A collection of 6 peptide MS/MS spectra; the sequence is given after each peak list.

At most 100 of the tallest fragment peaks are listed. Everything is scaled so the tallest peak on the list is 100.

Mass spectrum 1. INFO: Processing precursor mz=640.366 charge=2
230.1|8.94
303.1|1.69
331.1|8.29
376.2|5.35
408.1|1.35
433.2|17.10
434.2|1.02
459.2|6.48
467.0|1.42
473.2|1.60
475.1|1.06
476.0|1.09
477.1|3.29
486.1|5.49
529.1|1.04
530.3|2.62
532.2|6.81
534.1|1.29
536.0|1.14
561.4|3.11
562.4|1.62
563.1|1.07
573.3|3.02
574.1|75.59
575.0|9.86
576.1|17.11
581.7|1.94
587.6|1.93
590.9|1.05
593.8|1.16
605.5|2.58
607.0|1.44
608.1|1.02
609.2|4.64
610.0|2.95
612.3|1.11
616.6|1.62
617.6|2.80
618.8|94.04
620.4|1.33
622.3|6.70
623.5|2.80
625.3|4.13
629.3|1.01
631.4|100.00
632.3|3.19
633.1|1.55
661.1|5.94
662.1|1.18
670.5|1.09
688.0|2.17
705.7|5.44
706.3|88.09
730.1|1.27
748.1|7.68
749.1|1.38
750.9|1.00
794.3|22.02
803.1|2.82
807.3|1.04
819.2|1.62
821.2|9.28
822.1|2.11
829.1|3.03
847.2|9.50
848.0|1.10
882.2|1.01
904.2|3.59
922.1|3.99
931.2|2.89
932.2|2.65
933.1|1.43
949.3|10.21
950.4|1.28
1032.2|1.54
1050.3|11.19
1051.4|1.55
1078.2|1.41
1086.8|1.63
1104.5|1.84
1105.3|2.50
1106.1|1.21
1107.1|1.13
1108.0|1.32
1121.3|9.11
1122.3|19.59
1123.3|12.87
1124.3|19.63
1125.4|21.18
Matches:
- (tmt)-TQDSSVGK(tmt)	secure
Share of listed intensity explained: 51%
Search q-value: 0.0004
Annotation:
* 376.2 = y1
* 433.2 = y2
* 532.2 = y3
* 706.3 = y5
* 821.2 = y6
* 949.3 = y7
* 331.1 = b1
* 459.2 = b2
* 574.1 = b3
* 661.1 = b4
* 748.1 = b5
* 847.2 = b6
* 904.2 = b7
* 829.1 = b6-H2O
* 631.4 = precursor-H2O²⁺
* 434.2 = y2 M+1
* 575.0 = b3 M+1
* 662.1 = b4 M+1
* 749.1 = b5 M+1
* 822.1 = y6 M+1
* 848.0 = b6 M+1
* 950.4 = y7 M+1

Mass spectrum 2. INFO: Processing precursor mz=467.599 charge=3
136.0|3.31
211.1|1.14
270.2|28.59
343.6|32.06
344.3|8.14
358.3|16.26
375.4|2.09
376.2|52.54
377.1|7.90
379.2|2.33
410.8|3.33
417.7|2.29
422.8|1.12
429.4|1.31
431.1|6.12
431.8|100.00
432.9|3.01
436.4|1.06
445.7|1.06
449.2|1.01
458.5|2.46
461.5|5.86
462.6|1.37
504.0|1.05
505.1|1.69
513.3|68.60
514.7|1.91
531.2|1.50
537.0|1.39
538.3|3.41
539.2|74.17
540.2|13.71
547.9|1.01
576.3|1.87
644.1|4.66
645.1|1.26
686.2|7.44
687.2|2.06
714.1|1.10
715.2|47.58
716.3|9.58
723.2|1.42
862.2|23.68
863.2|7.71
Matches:
- (tmt)-VADEAFYK(tmt)	secure
Share of listed intensity explained: 91%
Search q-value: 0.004
Protein: Clathrin light chain A (Clta, O08585)
Organism: Mus musculus
Annotation:
* 376.2 = y1
* 539.2 = y2
* 270.2 = y2²⁺
* 686.2 = y3
* 343.6 = y3²⁺
* 379.2 = y4²⁺
* 644.1 = b4
* 715.2 = b5
* 358.3 = b5²⁺
* 862.2 = b6
* 431.8 = b6²⁺
* 513.3 = b7²⁺
* 461.5 = precursor-H2O³⁺
* 136.0 = imm. Y
* 377.1 = y1 M+1
* 540.2 = y2 M+1
* 645.1 = b4 M+1
* 687.2 = y3 M+1
* 716.3 = b5 M+1
* 863.2 = b6 M+1

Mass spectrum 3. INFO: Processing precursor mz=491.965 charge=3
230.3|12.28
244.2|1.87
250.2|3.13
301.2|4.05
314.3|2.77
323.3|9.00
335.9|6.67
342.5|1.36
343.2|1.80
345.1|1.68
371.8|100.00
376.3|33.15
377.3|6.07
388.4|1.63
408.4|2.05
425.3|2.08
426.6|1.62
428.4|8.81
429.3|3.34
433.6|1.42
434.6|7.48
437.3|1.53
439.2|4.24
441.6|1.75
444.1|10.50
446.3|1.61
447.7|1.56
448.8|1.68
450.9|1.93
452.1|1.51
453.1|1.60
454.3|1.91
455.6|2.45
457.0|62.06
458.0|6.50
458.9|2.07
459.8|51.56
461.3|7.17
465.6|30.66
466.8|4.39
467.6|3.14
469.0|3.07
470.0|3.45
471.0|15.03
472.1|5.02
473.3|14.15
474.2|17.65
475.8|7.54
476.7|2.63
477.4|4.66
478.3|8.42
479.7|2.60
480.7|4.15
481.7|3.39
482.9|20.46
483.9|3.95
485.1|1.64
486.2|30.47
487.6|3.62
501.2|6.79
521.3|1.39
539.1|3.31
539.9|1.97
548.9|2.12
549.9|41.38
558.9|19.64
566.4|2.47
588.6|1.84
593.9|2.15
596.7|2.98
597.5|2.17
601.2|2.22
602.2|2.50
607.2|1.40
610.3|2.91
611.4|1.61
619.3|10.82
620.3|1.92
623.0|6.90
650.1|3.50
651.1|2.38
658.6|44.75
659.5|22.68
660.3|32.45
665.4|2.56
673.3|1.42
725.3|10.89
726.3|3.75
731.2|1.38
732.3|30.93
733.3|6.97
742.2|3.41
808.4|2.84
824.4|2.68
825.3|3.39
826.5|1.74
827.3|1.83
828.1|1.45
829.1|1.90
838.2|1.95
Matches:
- (tmt)-LRQDLQDK(tmt)	probable
Share of listed intensity explained: 35%
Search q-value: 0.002
Protein: Nucleoprotein TPR (Tpr, F6ZDS4)
Organism: Mus musculus
Annotation:
* 376.3 = y1
* 619.3 = y3
* 732.3 = y4
* 371.8 = b4²⁺
* 428.4 = b5²⁺
* 549.9 = b7²⁺
* 473.3 = y2-H2O
* 474.2 = y2-NH3
* 486.2 = precursor-H2O³⁺
* 377.3 = y1 M+1
* 620.3 = y3 M+1
* 733.3 = y4 M+1

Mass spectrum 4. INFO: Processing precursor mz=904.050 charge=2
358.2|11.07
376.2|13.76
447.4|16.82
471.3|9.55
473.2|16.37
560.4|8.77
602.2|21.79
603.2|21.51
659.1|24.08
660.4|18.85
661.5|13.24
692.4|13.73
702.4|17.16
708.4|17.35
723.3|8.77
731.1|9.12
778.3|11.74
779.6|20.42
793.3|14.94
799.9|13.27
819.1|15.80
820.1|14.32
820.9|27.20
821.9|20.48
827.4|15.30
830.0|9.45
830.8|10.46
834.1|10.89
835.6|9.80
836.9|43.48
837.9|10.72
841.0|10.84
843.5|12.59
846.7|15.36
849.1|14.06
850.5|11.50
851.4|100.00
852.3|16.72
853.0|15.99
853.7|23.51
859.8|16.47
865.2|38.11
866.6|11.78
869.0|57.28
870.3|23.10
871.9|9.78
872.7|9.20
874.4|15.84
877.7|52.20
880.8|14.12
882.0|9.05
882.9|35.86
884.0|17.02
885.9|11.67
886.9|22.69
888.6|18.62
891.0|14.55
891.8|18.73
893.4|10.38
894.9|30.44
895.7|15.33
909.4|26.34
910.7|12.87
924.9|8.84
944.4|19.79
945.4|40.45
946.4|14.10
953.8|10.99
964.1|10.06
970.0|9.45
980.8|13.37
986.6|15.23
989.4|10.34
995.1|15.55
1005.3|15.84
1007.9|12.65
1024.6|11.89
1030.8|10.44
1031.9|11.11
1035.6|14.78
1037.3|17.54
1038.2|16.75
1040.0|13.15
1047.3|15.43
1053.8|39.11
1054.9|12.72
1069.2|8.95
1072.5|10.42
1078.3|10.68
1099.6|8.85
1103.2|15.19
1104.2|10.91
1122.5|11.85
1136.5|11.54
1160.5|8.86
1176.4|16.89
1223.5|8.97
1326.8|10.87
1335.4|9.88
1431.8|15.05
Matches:
- (tmt)-QIIFC(cam)TLAALAK(tmt)	probable
Share of listed intensity explained: 8%
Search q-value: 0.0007
Protein: tRNA (guanine(27)-N(2))-dimethyltransferase (Trmt1l, A2RSY6)
Organism: Mus musculus
Annotation:
* 376.2 = y1
* 447.4 = y2
* 560.4 = y3
* 702.4 = y5
* 358.2 = b1
* 471.3 = b2
* 1431.8 = b11
* 874.4 = b5-NH3
* 894.9 = precursor-H2O²⁺

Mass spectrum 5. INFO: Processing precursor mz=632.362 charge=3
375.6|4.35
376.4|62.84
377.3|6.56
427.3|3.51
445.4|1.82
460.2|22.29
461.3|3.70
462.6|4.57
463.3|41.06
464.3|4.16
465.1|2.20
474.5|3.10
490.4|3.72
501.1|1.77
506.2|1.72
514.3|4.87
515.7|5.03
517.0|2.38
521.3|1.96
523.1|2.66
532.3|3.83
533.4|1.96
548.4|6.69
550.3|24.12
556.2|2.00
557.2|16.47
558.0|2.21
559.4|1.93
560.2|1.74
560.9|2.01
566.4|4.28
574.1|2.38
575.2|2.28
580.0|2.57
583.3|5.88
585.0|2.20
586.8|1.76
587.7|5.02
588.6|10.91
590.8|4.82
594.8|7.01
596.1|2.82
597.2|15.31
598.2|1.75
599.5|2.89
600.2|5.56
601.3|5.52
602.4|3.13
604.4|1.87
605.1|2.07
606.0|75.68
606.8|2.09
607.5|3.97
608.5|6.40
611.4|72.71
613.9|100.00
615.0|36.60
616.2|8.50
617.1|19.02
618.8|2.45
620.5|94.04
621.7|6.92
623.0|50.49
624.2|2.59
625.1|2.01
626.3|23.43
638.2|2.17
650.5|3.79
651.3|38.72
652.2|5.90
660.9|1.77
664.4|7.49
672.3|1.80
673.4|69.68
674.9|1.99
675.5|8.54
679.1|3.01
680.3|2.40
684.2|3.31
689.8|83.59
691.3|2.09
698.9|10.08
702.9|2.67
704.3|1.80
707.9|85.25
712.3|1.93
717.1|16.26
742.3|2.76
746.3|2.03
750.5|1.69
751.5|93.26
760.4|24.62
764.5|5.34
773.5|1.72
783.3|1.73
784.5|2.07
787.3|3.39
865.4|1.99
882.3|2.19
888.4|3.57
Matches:
- (tmt)-VTSPDSLTTITSSK(tmt)	secure
Share of listed intensity explained: 56%
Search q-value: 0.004
Protein: Probable ATP-dependent RNA helicase DDX28 (Ddx28, Q9CWT6)
Organism: Mus musculus
Annotation:
* 376.4 = y1
* 463.3 = y2
* 550.3 = y3
* 651.3 = y4
* 764.5 = y5
* 689.8 = y11²⁺
* 623.0 = b10²⁺
* 673.4 = b11²⁺
* 717.1 = b12²⁺
* 760.4 = b13²⁺
* 557.2 = b9-H2O²⁺
* 613.9 = b10-H2O²⁺
* 707.9 = b12-H2O²⁺
* 751.5 = b13-H2O²⁺
* 626.3 = precursor-H2O³⁺
* 377.3 = y1 M+1
* 464.3 = y2 M+1
* 652.2 = y4 M+1

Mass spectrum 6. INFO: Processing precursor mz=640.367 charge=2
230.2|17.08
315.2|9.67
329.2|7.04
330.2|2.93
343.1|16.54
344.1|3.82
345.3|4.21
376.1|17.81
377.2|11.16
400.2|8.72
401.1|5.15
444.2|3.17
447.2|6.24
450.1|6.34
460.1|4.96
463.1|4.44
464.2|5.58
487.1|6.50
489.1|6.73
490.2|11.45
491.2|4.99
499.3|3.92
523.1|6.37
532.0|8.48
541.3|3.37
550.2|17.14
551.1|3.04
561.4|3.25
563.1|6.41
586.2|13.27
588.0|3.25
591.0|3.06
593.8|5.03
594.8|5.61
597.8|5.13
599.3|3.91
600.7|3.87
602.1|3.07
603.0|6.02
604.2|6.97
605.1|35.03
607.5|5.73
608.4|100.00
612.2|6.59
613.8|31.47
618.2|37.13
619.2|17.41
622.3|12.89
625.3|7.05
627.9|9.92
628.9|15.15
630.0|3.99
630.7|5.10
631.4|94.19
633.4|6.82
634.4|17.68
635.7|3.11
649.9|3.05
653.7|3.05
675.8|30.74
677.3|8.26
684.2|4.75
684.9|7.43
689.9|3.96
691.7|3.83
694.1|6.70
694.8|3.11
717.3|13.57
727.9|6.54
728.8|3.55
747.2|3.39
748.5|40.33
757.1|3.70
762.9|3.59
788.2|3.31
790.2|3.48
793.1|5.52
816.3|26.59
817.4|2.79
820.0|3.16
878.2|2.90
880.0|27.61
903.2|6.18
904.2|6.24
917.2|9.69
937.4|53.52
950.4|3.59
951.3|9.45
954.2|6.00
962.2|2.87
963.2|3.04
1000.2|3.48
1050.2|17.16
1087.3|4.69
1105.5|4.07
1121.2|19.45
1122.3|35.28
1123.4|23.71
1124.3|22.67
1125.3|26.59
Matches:
- (tmt)-IGSVMVTTSR	secure
Share of listed intensity explained: 22%
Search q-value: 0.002
Protein: Late secretory pathway protein AVL9 homolog (Avl9, Q80U56)
Organism: Mus musculus
Annotation:
* 464.2 = y4
* 563.1 = y5
* 937.4 = y9
* 343.1 = b1
* 400.2 = b2
* 487.1 = b3
* 586.2 = b4
* 717.3 = b5
* 816.3 = b6
* 1105.5 = b9
* 315.2 = a1
* 631.4 = precursor-H2O²⁺
* 817.4 = b6 M+1

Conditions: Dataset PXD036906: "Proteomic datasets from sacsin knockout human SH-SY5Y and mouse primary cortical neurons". Taxon: Mus musculus. The proteins underwent trypsin digestion. Fragmented by CID. The fragment scans are low resolution (about ±0.5 m/z).